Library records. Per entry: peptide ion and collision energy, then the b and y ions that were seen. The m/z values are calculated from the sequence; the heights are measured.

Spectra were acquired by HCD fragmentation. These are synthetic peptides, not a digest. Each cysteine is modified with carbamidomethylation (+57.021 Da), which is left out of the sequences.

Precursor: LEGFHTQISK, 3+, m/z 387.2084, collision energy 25
m/z 147.113 ab 0.18 ion y1
m/z 234.145 ab 0.33 ion y2
m/z 243.134 ab 0.22 ion b2
m/z 292.645 ab 0.01 ion b5²⁺
m/z 347.229 ab 0.07 ion y3
m/z 357.201 ab 0.49 ion y6²⁺
m/z 430.735 ab 0.11 ion y7²⁺
m/z 459.246 ab 1.00 ion y8²⁺
m/z 475.287 ab 0.06 ion y4
m/z 523.767 ab 0.69 ion y9²⁺
m/z 576.335 ab 0.35 ion y5
m/z 713.394 ab 0.19 ion y6
m/z 813.389 ab 0.06 ion b7
m/z 860.462 ab 0.01 ion y7

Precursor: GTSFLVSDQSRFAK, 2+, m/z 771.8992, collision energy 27
m/z 147.113 ab 0.12 ion y1
m/z 159.076 ab 0.03 ion b2
m/z 218.150 ab 0.07 ion y2
m/z 246.108 ab 0.04 ion b3
m/z 393.177 ab 0.12 ion b4
m/z 506.261 ab 0.17 ion b5
m/z 519.272 ab 0.07 ion y9²⁺
m/z 521.319 ab 0.03 ion y4
m/z 575.814 ab 0.13 ion y10²⁺
m/z 589.794 ab 0.03 ion b11²⁺
m/z 605.329 ab 0.10 ion b6
m/z 608.352 ab 0.08 ion y5
m/z 649.349 ab 0.18 ion y11²⁺
m/z 663.328 ab 0.01 ion b12²⁺
m/z 692.361 ab 0.02 ion b7
m/z 692.865 ab 0.26 ion y12²⁺
m/z 698.846 ab 0.03 ion b13²⁺
m/z 736.410 ab 0.27 ion y6
m/z 743.388 ab 0.03 ion y13²⁺
m/z 807.388 ab 0.03 ion b8
m/z 851.437 ab 0.17 ion y7
m/z 938.469 ab 1.00 ion y8
m/z 1037.537 ab 0.77 ion y9
m/z 1150.621 ab 0.28 ion y10
m/z 1178.580 ab 0.06 ion b11
m/z 1297.690 ab 0.04 ion y11
m/z 1325.648 ab 0.06 ion b12
m/z 1384.722 ab 0.02 ion y12
m/z 1396.686 ab 0.12 ion b13

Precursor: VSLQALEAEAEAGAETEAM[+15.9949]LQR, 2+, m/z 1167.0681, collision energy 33
m/z 175.119 ab 0.37 ion y1
m/z 187.108 ab 0.15 ion b2
m/z 300.192 ab 0.12 ion b3
m/z 303.178 ab 0.19 ion y2
m/z 416.262 ab 0.27 ion y3
m/z 428.250 ab 0.22 ion b4
m/z 499.287 ab 0.54 ion b5
m/z 563.297 ab 0.14 ion y4
m/z 612.372 ab 0.21 ion b6
m/z 634.334 ab 0.33 ion y5
m/z 741.414 ab 0.13 ion b7
m/z 763.377 ab 0.14 ion y6
m/z 812.451 ab 0.13 ion b8
m/z 864.424 ab 0.29 ion y7
m/z 941.494 ab 0.18 ion b9
m/z 993.467 ab 0.29 ion y8
m/z 1012.531 ab 0.12 ion b10
m/z 1064.504 ab 0.32 ion y9
m/z 1121.526 ab 1.00 ion y10
m/z 1192.563 ab 0.81 ion y11
m/z 1321.605 ab 0.56 ion y12
m/z 1392.642 ab 0.63 ion y13
m/z 1521.685 ab 0.37 ion y14
m/z 1592.722 ab 0.44 ion y15
m/z 1721.765 ab 0.32 ion y16
m/z 1770.839 ab 0.26 ion b18
m/z 1834.849 ab 0.06 ion y17

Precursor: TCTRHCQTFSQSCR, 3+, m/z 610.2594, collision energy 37
m/z 175.119 ab 0.23 ion y1
m/z 262.086 ab 0.12 ion b2
m/z 328.650 ab 0.07 ion b5²⁺
m/z 335.150 ab 0.05 ion y2
m/z 408.666 ab 0.19 ion b6²⁺
m/z 422.182 ab 0.24 ion y3
m/z 472.695 ab 0.21 ion b7²⁺
m/z 519.234 ab 0.27 ion b4
m/z 523.219 ab 0.12 ion b8²⁺
m/z 550.240 ab 0.29 ion y4
m/z 637.272 ab 0.90 ion y5
m/z 655.772 ab 0.07 ion y10²⁺
m/z 656.293 ab 0.33 ion b5
m/z 733.822 ab 0.06 ion y11²⁺
m/z 784.341 ab 1.00 ion y6
m/z 816.324 ab 0.12 ion b6
m/z 864.362 ab 0.22 ion y13²⁺
m/z 885.388 ab 0.49 ion y7
m/z 1013.447 ab 0.11 ion y8
m/z 1173.478 ab 0.09 ion y9
m/z 1310.536 ab 0.05 ion y10

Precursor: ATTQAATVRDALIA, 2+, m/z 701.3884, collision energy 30
m/z 173.092 ab 0.13 ion b2
m/z 203.139 ab 0.46 ion y2
m/z 316.223 ab 0.03 ion y3
m/z 402.198 ab 0.06 ion b4
m/z 450.749 ab 0.03 ion b9²⁺
m/z 473.235 ab 0.14 ion b5
m/z 500.793 ab 0.02 ion y10²⁺
m/z 508.262 ab 0.20 ion b10²⁺
m/z 543.781 ab 0.25 ion b11²⁺
m/z 544.273 ab 0.15 ion b6
m/z 600.323 ab 0.08 ion b12²⁺
m/z 645.320 ab 0.02 ion b7
m/z 656.865 ab 0.04 ion b13²⁺
m/z 658.388 ab 0.17 ion y6
m/z 757.457 ab 0.14 ion y7
m/z 858.504 ab 0.35 ion y8
m/z 900.490 ab 0.04 ion b9
m/z 929.541 ab 0.62 ion y9
m/z 1000.579 ab 0.52 ion y10
m/z 1015.517 ab 0.07 ion b10
m/z 1086.554 ab 0.38 ion b11
m/z 1128.637 ab 0.15 ion y11
m/z 1199.638 ab 1.00 ion b12
m/z 1229.685 ab 0.05 ion y12

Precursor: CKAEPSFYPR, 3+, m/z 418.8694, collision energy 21
m/z 136.589 ab 0.03 ion y2²⁺
m/z 175.119 ab 0.07 ion y1
m/z 218.121 ab 0.09 ion y3²⁺
m/z 245.110 ab 0.04 ion b4²⁺
m/z 272.172 ab 0.67 ion y2
m/z 289.133 ab 0.03 ion b2
m/z 291.655 ab 0.14 ion y4²⁺
m/z 293.636 ab 0.34 ion b5²⁺
m/z 337.152 ab 0.33 ion b6²⁺
m/z 360.170 ab 0.02 ion b3
m/z 383.698 ab 0.27 ion y6²⁺
m/z 410.687 ab 0.08 ion b7²⁺
m/z 435.235 ab 1.00 ion y3
m/z 489.213 ab 0.41 ion b4
m/z 492.218 ab 0.02 ion b8²⁺
m/z 582.303 ab 0.95 ion y4
m/z 586.265 ab 0.02 ion b5
m/z 669.336 ab 0.30 ion y5
m/z 673.297 ab 0.34 ion b6
m/z 766.388 ab 0.05 ion y6
m/z 820.366 ab 0.21 ion b7

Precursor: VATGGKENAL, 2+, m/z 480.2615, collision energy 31
m/z 132.102 ab 0.42 ion y1
m/z 171.113 ab 0.88 ion b2
m/z 203.139 ab 0.13 ion y2
m/z 272.160 ab 0.10 ion b3
m/z 317.182 ab 0.02 ion y3
m/z 386.203 ab 0.08 ion b5
m/z 395.209 ab 0.04 ion y8²⁺
m/z 574.320 ab 0.09 ion y5
m/z 631.341 ab 0.25 ion y6
m/z 688.362 ab 0.59 ion y7
m/z 757.384 ab 0.07 ion b8
m/z 789.410 ab 1.00 ion y8
m/z 828.421 ab 0.10 ion b9
m/z 860.447 ab 0.39 ion y9